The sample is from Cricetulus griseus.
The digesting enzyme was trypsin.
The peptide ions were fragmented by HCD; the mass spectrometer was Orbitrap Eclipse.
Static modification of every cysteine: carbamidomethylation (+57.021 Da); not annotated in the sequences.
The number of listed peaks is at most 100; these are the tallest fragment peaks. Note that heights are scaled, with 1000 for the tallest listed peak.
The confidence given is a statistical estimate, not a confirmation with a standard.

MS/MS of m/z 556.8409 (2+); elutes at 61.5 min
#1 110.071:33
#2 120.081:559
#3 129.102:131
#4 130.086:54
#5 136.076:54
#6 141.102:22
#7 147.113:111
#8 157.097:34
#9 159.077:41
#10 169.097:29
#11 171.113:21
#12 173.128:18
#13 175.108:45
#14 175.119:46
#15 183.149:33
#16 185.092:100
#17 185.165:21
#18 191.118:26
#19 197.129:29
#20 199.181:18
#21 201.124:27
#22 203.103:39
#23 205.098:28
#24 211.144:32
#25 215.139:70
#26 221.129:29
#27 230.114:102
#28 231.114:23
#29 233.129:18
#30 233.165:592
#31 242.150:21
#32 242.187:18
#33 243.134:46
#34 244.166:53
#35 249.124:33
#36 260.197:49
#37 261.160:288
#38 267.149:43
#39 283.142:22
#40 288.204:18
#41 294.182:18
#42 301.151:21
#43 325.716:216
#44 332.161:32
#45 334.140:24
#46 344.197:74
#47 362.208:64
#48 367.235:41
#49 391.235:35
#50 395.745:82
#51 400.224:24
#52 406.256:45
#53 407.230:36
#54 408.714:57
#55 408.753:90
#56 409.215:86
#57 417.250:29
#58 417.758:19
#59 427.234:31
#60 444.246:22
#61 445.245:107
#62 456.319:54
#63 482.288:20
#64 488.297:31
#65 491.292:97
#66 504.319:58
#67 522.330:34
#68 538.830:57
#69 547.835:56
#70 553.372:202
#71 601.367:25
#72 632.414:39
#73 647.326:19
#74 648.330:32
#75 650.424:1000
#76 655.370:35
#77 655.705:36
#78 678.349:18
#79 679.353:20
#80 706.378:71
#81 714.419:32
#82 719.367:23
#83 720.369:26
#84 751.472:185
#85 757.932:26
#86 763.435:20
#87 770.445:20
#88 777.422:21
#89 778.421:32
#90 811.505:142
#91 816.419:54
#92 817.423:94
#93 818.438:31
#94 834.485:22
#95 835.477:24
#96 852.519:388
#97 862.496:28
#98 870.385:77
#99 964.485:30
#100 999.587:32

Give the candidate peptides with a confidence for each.
LFTTPPPVIK
Posterior probability: 99%
Lower-ranked matches: none found

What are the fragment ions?
imm F = 120.081, y1-H2O = 129.102, y1-NH3 = 130.086, y1 = 147.113, int. TT-CO = 175.108, int. TT-H2O = 185.092, int. PV = 197.129, int. TT = 203.103, int. FT-CO = 221.129, int. FT-H2O = 231.114, a2 = 233.165, y2-H2O = 242.187, int. FT = 249.124, y2 = 260.197, b2 = 261.160, int. PPV = 294.182, y6^2 = 325.716, b3-H2O = 344.197, b3 = 362.208, y7-H2O^2 = 367.235, int. PPPV = 391.235, y8-H2O^2 = 417.758, b4-H2O = 445.245, y4 = 456.319, y9-H2O^2 = 491.292, int. PPPVI = 504.319, prec-H2O^2 = 547.835, y5 = 553.372, y6 = 650.424, y7 = 751.472, b8-H2O = 835.477, y8 = 852.519, y9 = 999.587

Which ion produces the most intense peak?
The ion y6 accounts for m/z 650.424: the last 6 residues (PPPVIK), charge 1+.

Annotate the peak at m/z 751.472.
The ion observed at m/z 751.472 is y7. It represents the last 7 residues (TPPPVIK), charge 1+.